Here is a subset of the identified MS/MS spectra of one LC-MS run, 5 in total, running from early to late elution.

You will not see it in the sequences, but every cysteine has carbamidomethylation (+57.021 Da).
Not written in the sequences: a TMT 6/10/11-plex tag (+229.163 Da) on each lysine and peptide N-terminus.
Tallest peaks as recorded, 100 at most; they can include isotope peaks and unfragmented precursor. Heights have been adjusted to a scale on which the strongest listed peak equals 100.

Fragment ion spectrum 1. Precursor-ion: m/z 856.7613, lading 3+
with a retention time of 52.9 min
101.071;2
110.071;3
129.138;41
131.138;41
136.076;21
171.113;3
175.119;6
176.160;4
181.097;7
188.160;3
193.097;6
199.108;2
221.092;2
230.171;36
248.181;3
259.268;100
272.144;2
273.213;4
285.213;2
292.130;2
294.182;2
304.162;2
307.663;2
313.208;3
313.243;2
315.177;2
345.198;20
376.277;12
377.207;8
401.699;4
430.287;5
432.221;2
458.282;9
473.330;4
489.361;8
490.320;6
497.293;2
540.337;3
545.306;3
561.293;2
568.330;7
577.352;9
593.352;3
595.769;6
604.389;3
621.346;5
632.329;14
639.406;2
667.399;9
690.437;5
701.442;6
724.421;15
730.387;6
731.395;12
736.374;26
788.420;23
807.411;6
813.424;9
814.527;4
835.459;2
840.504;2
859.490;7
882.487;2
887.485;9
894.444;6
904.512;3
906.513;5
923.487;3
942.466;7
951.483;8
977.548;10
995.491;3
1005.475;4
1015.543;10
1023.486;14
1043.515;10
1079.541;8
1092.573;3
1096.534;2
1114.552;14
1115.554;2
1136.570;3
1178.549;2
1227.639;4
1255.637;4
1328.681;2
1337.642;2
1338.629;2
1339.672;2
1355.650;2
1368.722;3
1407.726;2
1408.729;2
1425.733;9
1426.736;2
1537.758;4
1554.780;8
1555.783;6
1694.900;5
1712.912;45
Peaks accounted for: y1 at 175.12 | y2 at 304.16 | y3 at 432.22 | y4 at 545.31 | y6 at 730.39 | y10 at 1178.55 | y20++ at 1096.53 | b1 at 377.21 | b3 at 561.29 | b4 at 632.33 | b5 at 731.40 | b6 at 788.42 | b7 at 951.48 | b8 at 1079.54 | y7-CH4SO at 813.42 | y8-CH4SO at 942.47 | y9-CH4SO at 1043.52 | y10-CH4SO at 1114.55 | y11-CH4SO at 1227.64 | y12-CH4SO at 1328.68 | y13-CH4SO at 1425.73 | y18-H2O++ at 995.49 | b3-CH4SO at 497.29 | b4-CH4SO at 568.33 | b5-CH4SO at 667.40 | b6-CH4SO at 724.42 | b7-CH4SO at 887.49 | b8-CH4SO at 1015.54 | a7 at 923.49 | immonium Q at 101.07 | immonium Y at 136.08 | intact tag at 230.17 | reporter at 129.14 | reporter at 131.14 | y10-CH4SO isotope at 1115.55 | y13-CH4SO isotope at 1426.74
Ranked matches:
- M[Oxidation]PSAVGYQPTLATEM[Oxidation]GQLQER (confident)
Calculated mass: 2567.2563 Da | Backbone bonds with an ion: 13 of 20 | Observed mass: 2567.262 Da

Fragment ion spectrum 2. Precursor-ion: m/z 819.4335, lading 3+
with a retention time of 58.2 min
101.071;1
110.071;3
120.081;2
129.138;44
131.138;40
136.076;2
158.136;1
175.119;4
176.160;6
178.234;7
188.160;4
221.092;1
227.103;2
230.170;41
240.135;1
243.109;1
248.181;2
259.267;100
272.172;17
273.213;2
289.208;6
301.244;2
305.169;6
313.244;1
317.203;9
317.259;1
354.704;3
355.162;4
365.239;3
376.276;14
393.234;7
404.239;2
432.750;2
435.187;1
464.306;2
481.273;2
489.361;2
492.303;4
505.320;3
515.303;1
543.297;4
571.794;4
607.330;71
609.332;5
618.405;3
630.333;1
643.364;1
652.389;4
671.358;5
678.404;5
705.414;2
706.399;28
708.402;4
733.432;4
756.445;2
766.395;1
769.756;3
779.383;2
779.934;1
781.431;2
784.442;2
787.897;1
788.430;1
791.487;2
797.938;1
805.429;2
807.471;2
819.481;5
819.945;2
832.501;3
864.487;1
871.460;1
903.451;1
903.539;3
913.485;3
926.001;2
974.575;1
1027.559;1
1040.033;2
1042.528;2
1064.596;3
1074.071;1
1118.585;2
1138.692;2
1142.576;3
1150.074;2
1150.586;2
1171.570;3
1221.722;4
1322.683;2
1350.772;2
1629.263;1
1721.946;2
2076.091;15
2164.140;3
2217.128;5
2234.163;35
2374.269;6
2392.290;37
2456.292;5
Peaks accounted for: y1 at 376.28 | y2 at 505.32 | y3 at 652.39 | y4 at 781.43 | y5 at 1138.69 | y6++ at 643.36 | b1 at 317.20 | b3 at 543.30 | b4 at 671.36 | b5 at 784.44 | b6 at 913.49 | b7 at 1042.53 | b8 at 1171.57 | y6-CH4SO at 1221.72 | y7-CH4SO at 1350.77 | y10-CH4SO at 1721.95 | y13-CH4SO at 2076.09 | a1 at 289.21 | a3 at 515.30 | a5 at 756.45 | precursor at 2456.29 | immonium Q at 101.07 | immonium F at 120.08 | intact tag at 230.17 | reporter at 129.14 | reporter at 131.14
Ranked matches:
- SPEQIEEEM[Oxidation]KEFEK (probable)
Calculated mass: 2455.2761 Da | Backbone bonds with an ion: 12 of 13 | Observed mass: 2455.279 Da

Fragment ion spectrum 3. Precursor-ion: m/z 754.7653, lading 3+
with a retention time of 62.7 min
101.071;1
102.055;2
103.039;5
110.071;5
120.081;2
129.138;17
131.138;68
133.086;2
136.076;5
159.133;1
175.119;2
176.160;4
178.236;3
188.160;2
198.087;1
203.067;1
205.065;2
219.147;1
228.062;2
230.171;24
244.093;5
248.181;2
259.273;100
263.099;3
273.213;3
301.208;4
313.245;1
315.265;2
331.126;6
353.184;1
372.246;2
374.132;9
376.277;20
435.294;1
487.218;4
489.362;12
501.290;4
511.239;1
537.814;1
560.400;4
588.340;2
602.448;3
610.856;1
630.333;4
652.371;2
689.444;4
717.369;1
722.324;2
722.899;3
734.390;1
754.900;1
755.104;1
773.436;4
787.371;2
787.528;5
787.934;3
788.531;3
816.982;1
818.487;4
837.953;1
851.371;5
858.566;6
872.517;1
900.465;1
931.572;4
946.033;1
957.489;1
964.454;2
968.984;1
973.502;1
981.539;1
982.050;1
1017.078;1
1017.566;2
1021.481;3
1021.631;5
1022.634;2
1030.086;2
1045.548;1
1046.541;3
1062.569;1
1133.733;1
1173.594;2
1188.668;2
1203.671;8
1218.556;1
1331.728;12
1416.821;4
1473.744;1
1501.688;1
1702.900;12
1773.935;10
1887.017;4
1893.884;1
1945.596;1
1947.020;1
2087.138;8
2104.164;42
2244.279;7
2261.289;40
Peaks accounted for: y1 at 376.28 | y2 at 489.36 | y3 at 560.40 | y4 at 689.44 | y5 at 818.49 | y6 at 931.57 | y8 at 1188.67 | y10++ at 816.98 | y12++ at 946.03 | y13++ at 981.54 | b1 at 301.21 | b2 at 372.25 | b3 at 501.29 | b4 at 630.33 | b5 at 717.37 | b6++ at 537.81 | b7 at 1203.67 | b8 at 1331.73 | b11 at 1702.90 | b12 at 1773.94 | b13 at 1887.02 | a1 at 273.21 | immonium Q at 101.07 | immonium E at 102.06 | intact tag at 230.17 | reporter at 129.14 | reporter at 131.14
Ranked matches:
- AAEESKEQIEEALK (confident)
Calculated mass: 2261.2723 Da | Backbone bonds with an ion: 13 of 13 | Observed mass: 2261.274 Da

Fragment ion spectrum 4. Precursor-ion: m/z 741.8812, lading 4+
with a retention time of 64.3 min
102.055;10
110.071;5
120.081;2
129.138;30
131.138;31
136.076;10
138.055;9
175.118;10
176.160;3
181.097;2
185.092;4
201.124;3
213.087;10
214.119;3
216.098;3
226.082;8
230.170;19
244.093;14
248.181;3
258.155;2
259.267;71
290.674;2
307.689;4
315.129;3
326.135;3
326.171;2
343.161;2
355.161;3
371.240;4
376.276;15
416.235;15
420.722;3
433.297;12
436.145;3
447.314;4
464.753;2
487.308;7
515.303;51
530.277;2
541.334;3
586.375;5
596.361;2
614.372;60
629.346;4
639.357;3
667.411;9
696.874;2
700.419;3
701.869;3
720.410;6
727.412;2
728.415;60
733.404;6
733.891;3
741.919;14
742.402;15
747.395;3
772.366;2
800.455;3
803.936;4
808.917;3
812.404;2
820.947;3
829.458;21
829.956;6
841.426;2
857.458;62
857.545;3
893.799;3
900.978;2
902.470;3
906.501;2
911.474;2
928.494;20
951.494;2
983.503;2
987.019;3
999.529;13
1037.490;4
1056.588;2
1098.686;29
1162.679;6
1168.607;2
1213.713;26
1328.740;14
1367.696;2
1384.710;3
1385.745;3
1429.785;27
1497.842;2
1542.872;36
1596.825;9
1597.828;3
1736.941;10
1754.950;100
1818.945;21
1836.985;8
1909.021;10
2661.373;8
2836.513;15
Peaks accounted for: y1 at 175.12 | y7 at 1162.68 | y8++ at 639.36 | y9++ at 696.87 | y10++ at 747.40 | y11++ at 803.94 | y13 at 1818.95 | y14++ at 983.50 | b2 at 416.24 | b3 at 515.30 | b4 at 614.37 | b5 at 728.42 | b6 at 857.46 | b7 at 928.49 | b8 at 999.53 | y2-CH4SO at 258.16 | y3-CH4SO at 371.24 | y5-CH4SO at 857.55 | y7-CH4SO at 1098.69 | y8-CH4SO at 1213.71 | y9-CH4SO at 1328.74 | y10-CH4SO at 1429.79 | y11-CH4SO at 1542.87 | y13-CH4SO at 1754.95 | y13-H2O++ at 900.98 | y14-CH4SO++ at 951.49 | b4-H2O at 596.36 | b7-NH3 at 911.47 | a3 at 487.31 | a4 at 586.38 | a5 at 700.42 | a6 at 829.46 | NEA internal at 315.13 | PDL internal at 326.17 | VNE internal at 343.16 | immonium E at 102.06 | intact tag at 230.17 | reporter at 129.14 | reporter at 131.14
Ranked matches:
- GEVVNEAAM[Oxidation]PDLTDDQLKELM[Oxidation]R (confident)
Calculated mass: 2963.4986 Da | Backbone bonds with an ion: 14 of 21 | Observed mass: 2963.496 Da

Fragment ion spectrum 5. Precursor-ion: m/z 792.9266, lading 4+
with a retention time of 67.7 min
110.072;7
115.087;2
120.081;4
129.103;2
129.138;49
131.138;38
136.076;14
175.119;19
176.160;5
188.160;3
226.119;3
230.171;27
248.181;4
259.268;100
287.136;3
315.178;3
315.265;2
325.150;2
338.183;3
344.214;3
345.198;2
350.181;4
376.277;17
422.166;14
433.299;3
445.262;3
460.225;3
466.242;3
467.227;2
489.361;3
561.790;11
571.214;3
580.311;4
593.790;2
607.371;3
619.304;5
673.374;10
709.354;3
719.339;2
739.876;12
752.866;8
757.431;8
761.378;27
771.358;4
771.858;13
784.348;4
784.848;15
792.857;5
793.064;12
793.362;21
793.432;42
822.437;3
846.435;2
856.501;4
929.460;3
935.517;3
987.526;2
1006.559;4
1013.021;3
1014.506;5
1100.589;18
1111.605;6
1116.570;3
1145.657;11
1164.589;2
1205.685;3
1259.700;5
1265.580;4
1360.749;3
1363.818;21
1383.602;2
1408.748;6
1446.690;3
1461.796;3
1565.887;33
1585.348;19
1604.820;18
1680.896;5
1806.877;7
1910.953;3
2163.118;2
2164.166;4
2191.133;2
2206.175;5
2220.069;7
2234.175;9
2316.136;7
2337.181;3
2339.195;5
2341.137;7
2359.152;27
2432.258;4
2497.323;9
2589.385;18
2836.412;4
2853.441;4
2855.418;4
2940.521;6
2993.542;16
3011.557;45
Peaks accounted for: y1 at 175.12 | y3 at 467.23 | y4 at 580.31 | y5 at 709.35 | y6 at 822.44 | y7 at 935.52 | y8 at 1006.56 | y9 at 1363.82 | y11 at 1565.89 | b1 at 344.21 | b2 at 445.26 | b4 at 673.37 | b6 at 1145.66 | b7 at 1259.70 | b8 at 1360.75 | b14 at 2234.18 | b17 at 2589.39 | y2-NH3 at 287.14 | immonium Y at 136.08 | intact tag at 230.17 | reporter at 129.14 | reporter at 131.14
Ranked matches:
- NTLDKDNTENSDKALLEIYER (confident)
Calculated mass: 3167.6919 Da | Backbone bonds with an ion: 15 of 20 | Observed mass: 3167.677 Da

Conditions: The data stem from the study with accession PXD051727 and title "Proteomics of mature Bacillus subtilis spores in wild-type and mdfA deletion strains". The sample was sourced from Bacillus subtilis PY79. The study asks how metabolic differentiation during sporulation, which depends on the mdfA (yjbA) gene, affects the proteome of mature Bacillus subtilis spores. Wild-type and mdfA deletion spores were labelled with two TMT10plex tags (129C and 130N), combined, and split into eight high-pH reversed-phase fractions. Sample details: strain: PY79; material: mature spores; extract: high pH reversed-phase peptide fraction; fraction: 2. The protein sample was treated with trypsin for digestion. Spectra were acquired on Orbitrap Fusion.